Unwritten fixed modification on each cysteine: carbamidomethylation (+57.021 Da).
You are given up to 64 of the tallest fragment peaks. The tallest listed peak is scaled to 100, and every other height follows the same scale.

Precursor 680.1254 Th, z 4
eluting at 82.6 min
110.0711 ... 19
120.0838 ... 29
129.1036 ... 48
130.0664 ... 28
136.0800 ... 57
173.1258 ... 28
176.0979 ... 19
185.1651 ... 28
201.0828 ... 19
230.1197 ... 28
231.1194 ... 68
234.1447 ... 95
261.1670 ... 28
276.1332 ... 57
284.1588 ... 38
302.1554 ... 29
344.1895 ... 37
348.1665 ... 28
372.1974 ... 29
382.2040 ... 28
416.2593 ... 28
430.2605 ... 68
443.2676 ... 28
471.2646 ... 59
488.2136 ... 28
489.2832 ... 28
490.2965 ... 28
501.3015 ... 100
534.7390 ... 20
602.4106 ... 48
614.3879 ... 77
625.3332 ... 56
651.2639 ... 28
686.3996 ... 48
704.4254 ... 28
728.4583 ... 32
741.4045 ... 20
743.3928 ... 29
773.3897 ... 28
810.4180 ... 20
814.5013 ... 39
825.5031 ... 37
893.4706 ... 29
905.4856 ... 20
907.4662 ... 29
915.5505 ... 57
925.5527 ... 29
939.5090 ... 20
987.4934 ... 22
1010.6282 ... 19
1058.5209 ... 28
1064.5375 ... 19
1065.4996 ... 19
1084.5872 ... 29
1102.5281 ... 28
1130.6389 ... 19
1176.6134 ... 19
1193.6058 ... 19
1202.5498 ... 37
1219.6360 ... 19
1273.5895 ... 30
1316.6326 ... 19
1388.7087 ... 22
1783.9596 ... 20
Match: QFLVTASNSQKPSDSVLTSLLAPVSK
Probability: 0.90
Modifications: none
Molecular formula: C120H201N31O40
Monoisotopic mass: 2716.4647 Da
Explained intensity: 35%
Cleavages seen: 8 of 25
Neutral mass: 2716.472 Da
Residues whose order the peaks leave open: Q1-F2, L3-S13, D14-L17, S19-L20, P23-V24, S25-K26
Annotated peaks: y1-H2O = 129.1036; y2 = 234.1447; b2 = 276.1332; internal-PVS = 284.1588; internal-SQK = 344.1895; y4 = 430.2605; b4-NH3 = 471.2646; y5 = 501.3015; y6 = 614.3879; y8 = 814.5013; y9 = 915.5505; b19-NH3++ = 987.4934; y10-H2O = 1010.6282; b10-H2O = 1058.5209; b13 = 1388.7087

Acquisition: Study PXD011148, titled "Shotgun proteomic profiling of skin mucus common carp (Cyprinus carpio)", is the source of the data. The sample originates from Cyprinus carpio. Experimental condition: material: skin mucus; treatment: Ichthyophthirius multifiliis exposure by cohabitation; time: 1 day post-exposure; group: exposed 1 day. Proteolysis: trypsin. Measurements were performed with TripleTOF 5600 as the instrument.